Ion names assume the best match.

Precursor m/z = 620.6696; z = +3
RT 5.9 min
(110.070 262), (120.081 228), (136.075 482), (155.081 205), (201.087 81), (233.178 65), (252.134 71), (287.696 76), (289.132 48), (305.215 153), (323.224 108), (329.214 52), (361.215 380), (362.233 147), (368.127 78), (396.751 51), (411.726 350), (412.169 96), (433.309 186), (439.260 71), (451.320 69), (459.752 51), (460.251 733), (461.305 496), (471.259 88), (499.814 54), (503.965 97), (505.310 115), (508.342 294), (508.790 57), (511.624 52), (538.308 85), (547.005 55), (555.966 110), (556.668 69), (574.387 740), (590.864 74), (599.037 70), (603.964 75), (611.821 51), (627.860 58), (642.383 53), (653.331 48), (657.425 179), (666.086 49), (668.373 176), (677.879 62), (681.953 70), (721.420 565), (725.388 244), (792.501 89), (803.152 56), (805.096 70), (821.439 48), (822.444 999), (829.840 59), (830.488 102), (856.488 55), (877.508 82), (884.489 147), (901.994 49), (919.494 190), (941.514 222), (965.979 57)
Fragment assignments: {"451.320": "y1 +K[+304.2071]", "508.342": "y2 +G", "668.373": "y3 +C[+57.0215]", "725.388": "y4 +G", "822.444": "y5 +P", "411.726": "y5^2", "919.494": "y6 +P", "460.251": "y6^2", "362.233": "b1 +[+304.2071]-G", "461.305": "b2 +V", "574.387": "b3 +L", "721.420": "b4 +M[+15.9949]", "884.489": "b5 +Y", "941.514": "b6 +G", "657.425": "b4-CH4SO", "877.508": "b6-CH4SO", "433.309": "a2", "856.488": "a5", "155.081": "int. GP", "252.134": "int. GPP", "368.127": "int. M[+15.9949]YG", "136.075": "Y immonium", "305.215": "whole tag"}
Peptide: [+304.2071]-GVLM[+15.9949]YGPPGC[+57.0215]GK[+304.2071] 99%
Formula: C70[13C]14H136N16[15N]4O22S2
Calculated monoisotopic mass: 1858.9931 Da
Intensity explained: 66%
Bond coverage: 11 of 11
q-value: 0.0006
Source protein: 26S proteasome regulatory subunit 6B (PSMC4, P43686)
Protein's organism: Homo sapiens
Measured neutral mass: 1858.987 Da
Residues the ladder does not order: none

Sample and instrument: The sample is from Homo sapiens. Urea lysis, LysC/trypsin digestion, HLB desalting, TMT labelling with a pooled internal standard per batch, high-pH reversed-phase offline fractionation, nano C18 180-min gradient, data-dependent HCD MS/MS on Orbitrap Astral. Recorded for this sample: run type: fraction series; material: spinal cord tissue; extract: high-pH reversed-phase peptide fraction; fraction: 25. The protease used was trypsin. Acquired on Orbitrap Astral with HCD.